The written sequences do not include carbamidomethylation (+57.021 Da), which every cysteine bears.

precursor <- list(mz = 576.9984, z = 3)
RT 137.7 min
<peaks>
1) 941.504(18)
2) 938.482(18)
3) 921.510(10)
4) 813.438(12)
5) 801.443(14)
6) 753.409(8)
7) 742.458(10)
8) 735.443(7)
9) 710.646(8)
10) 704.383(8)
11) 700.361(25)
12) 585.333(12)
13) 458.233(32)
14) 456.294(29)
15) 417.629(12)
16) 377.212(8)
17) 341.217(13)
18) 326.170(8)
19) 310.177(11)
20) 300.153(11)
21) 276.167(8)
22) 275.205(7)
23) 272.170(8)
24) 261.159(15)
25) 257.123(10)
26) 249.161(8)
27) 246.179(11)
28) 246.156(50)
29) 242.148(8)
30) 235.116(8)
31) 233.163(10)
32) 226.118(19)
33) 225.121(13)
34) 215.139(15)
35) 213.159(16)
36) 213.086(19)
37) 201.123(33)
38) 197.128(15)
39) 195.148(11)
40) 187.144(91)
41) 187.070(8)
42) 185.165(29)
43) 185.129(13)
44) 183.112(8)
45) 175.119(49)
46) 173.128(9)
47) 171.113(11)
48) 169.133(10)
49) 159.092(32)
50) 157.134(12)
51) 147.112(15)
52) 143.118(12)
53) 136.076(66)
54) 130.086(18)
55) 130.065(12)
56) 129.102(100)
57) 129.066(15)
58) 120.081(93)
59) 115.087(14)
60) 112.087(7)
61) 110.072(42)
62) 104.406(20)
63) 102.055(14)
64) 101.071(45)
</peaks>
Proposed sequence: VKQQVPQWAELFKK
Probability correct: 90%
PTMs: none
Error: +0.6 ppm
Intensity explained: 26%
Protein: Tripartite tricarboxylate transporter family receptor (L490_3794, A0ABR4RB56)
Protein positions: 306-319
Fragment annotation:
ion	m/z
immonium Q	101.07
immonium E	102.06
immonium F	120.08
y1-18	129.10
y1-17	130.09
y1	147.11
immonium W	159.09
y2	275.21
y6	735.44
y7	921.51
Likely co-fragmented peptide: VIQIDEPAIR [z=2] - y1 175.12, b2 213.16, b3 341.22, y4 456.29, y5 585.33, y6 700.36, y8 941.50

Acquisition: The specimen is from Bordetella bronchiseptica. Digested with trypsin. Instrument for these spectra: Q Exactive.